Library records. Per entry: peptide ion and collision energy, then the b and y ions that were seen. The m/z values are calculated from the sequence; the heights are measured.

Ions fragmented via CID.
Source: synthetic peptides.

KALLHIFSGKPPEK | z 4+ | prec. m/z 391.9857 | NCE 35
147.113 146 y1
157.115 47 b3++
187.108 14 y3++
188.460 3 b5+++
200.123 7 y5+++
200.139 7 b2
219.131 4 y6+++
226.155 9 b6+++
235.634 863 y4++
275.178 32 b7+++
276.155 15 y2
282.187 220 b5++
297.164 11 y8+++
299.682 23 y5++
304.188 2 b8+++
313.223 33 b3
328.192 32 y6++
334.859 259 y9+++
338.729 126 b6++
365.894 249 b10+++
371.708 381 y7++
373.208 427 y3
398.245 32 b11+++
412.263 59 b7++
426.307 91 b4
430.596 26 b12+++
445.243 904 y8++
455.934 357 y12+++
470.261 999 y4
484.290 260 b9++
501.785 472 y9++
548.337 257 b10++
563.366 249 b5
570.314 109 y10++
598.356 14 y5
626.856 186 y11++
655.377 107 y6
676.450 28 b6
683.398 5 y12++
742.409 119 y7
823.519 11 b7
889.478 11 y8
910.551 4 b8
967.572 30 b9
1002.562 1 y9

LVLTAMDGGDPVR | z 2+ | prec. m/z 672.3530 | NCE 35
213.160 135 b2
274.187 5 y2
326.244 119 b3
358.172 4 y7++
371.240 511 y3
423.692 14 y8++
427.292 154 b4
459.211 18 y9++
486.267 183 y4
498.329 282 b5
509.735 31 y10++
543.289 170 y5
566.277 916 y11++
600.310 450 y6
615.811 125 y12++
629.369 255 b6
715.337 571 y7
744.396 273 b7
801.417 82 b8
846.377 999 y8
858.439 116 b9
917.415 571 y9
973.466 492 b10
1018.462 719 y10
1070.519 9 b11
1131.546 579 y11
1169.587 234 b12
1230.615 10 y12

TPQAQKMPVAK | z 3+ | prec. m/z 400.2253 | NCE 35
147.113 36 y1
159.113 1 y3++
199.108 115 b2
207.639 136 y4++
218.150 78 y2
273.159 156 y5++
317.218 35 y3
327.682 62 b6++
337.207 68 y6++
393.202 135 b7++
398.203 1 b4
414.271 918 y4
436.755 243 y8++
441.729 17 b8++
500.784 676 y9++
526.262 132 b5
526.781 132 b10++
545.312 148 y5
549.310 999 y10++
654.357 181 b6
673.407 28 y6
785.397 35 b7
801.465 7 y7
872.502 12 y8
882.450 1 b8
981.519 1 b9

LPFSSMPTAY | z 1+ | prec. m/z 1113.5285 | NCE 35
354.166 7 y3
358.213 33 b3
445.245 89 b4
451.219 527 y4
532.277 199 b5
582.259 173 y5
663.317 999 b6
669.291 34 y6
756.323 93 y7
760.370 34 b7
861.417 146 b8
903.392 102 y8
932.455 857 b9
1000.444 179 y9

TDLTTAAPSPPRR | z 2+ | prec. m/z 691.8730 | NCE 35
217.082 7 b2
330.166 9 b3
331.220 9 y2
355.209 16 y6++
390.727 24 y7++
426.246 17 y8++
428.273 12 y3
431.214 12 b4
476.770 18 y9++
525.326 33 y4
527.294 33 y10++
532.261 8 b5
583.836 999 y11++
603.298 22 b6
612.358 24 y5
641.349 19 y12++
674.336 183 b7
709.410 80 y6
771.388 1 b8
780.448 29 y7
851.485 14 y8
858.420 6 b9
952.532 12 y9
955.473 3 b10
1053.580 6 y10
1166.664 1 y11
1208.627 46 b12

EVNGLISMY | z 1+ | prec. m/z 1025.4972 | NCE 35
313.122 10 y2
343.161 5 b3
400.154 17 y3
400.183 17 b4
513.238 130 y4
513.267 130 b5
626.322 299 y5
626.351 299 b6
683.343 25 y6
713.383 734 b7
797.386 94 y7
844.423 999 b8